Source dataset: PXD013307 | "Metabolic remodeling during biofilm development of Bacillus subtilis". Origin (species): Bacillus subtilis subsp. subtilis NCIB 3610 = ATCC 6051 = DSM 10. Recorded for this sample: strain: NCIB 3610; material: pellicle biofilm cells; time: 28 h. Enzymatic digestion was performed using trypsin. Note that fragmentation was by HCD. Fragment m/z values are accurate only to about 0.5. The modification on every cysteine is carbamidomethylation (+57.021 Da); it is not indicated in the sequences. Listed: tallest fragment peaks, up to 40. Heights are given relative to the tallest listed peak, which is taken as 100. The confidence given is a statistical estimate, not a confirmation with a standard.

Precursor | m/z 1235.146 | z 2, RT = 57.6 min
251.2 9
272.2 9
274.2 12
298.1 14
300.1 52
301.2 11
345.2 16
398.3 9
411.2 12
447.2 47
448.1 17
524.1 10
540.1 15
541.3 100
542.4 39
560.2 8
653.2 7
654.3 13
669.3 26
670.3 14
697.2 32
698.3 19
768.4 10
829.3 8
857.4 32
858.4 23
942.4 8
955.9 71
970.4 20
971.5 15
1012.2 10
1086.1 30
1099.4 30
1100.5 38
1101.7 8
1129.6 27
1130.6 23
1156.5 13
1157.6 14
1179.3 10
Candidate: LWFLHCLEGPSPTYNIPVAVR
Confidence in the match: 0.99
Next best: none
Modifications: only the fixed ones
Elemental formula: C116H173N29O29S
Matched intensity: 75%
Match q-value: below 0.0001
Species: Bacillus subtilis
Neutral mass: 2468.277 Da
Ions assigned: y2 +VR (274.2) | y3 +A (345.2) | y5 +PV (541.3) | y6 +I (654.3) | y7 +N (768.4) | y10 +PTY (1129.6) | y18++ (1012.2) | b2 +LW (300.1) | b3 +F (447.2) | b4 +L (560.2) | b5 +H (697.2) | b6 +C (857.4) | b7 +L (970.4) | b8 +E (1099.4) | b9 +G (1156.5) | a2 (272.2) | a5 (669.3) | a6 (829.3) | a7 (942.4) | y17++ or b16-H2O++ (955.9) | b3 iso1 (448.1) | y5 iso1 (542.4) | b5 iso1 (698.3) | b7 iso1 (971.5) | y10 iso1 (1130.6)